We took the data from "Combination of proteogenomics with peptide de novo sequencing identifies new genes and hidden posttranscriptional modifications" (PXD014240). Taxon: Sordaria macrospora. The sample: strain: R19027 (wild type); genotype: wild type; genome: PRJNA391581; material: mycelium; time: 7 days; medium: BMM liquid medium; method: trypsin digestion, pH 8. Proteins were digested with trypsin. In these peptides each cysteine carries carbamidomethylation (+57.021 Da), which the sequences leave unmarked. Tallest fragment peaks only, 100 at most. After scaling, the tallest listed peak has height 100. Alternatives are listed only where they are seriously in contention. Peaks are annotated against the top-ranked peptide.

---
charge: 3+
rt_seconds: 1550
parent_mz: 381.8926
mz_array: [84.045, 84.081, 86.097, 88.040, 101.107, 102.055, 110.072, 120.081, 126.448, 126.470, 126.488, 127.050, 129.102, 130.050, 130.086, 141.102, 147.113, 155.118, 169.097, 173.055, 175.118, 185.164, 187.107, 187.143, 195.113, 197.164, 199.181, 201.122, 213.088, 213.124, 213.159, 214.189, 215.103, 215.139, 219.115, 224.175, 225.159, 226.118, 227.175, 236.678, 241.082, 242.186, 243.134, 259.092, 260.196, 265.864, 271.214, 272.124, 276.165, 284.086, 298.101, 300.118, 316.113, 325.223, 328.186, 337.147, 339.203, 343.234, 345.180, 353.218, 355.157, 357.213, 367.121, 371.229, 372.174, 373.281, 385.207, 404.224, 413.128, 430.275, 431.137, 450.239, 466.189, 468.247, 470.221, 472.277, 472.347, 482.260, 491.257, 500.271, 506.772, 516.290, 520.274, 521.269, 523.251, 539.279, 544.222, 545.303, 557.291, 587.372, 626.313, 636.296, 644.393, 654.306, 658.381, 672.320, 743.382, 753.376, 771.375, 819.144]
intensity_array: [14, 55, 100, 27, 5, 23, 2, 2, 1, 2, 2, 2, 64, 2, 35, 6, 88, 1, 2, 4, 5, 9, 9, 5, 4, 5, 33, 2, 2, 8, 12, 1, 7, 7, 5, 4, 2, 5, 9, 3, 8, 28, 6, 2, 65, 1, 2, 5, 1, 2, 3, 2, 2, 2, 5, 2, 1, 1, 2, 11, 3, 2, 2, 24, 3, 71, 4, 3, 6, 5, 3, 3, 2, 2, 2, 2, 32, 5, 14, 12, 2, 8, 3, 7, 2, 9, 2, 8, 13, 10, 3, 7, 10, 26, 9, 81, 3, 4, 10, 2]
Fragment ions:
Imm-E-H2O	84.045
Imm-K-NH3	84.081
Imm-L/I	86.097
Imm-D	88.040
a1	101.107
Imm-E	102.055
y1-H2O	129.102
y1-NH3	130.086
y1	147.113
int(GD)	173.055
int(VL-CO)	185.164
int(DV-CO)	187.107
y3²⁺	187.143
int(LI-CO)	199.181
int(VL)	213.159
a2	214.189
int(DV)	215.103
int(LE-CO)	215.139
b2-H2O	224.175
b2-NH3	225.159
int(LI)	227.175
y4²⁺	236.678
int(EE-H2O)	241.082
b2	242.186
int(LE)	243.134
int(EE)	259.092
y2	260.196
int(GDV)	272.124
int(EEG-H2O)	298.101
int(EEG)	316.113
int(DVL)	328.186
a3	343.234
b3-H2O	353.218
b3	371.229
int(LEE)	372.174
y3	373.281
int(GDVL)	385.207
int(EEGD)	431.137
a4	472.277
y4	472.347
b4-H2O	482.260
b4	500.271
b5-H2O	539.279
b5	557.291
y5	587.372
y6	644.393
b6-H2O	654.306
b6	672.320
b7-H2O	753.376
b7	771.375
Shortlist:
#1 KLEEGDVLIK [99%]
Chemical formula: C51H90N12O17; Calculated monoisotopic mass: 1142.6547 Da; Error: +1.1 ppm; Bond coverage: 8 of 9; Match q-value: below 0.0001; Residues whose order the peaks leave open: K1-L2
Likely interfering peptide: SPDVAAISQTR, charge 3, m/z 382.20; its peaks: y1 175.118, y2 276.165, b3 300.118, y3 404.224, b5 470.221, y4 491.257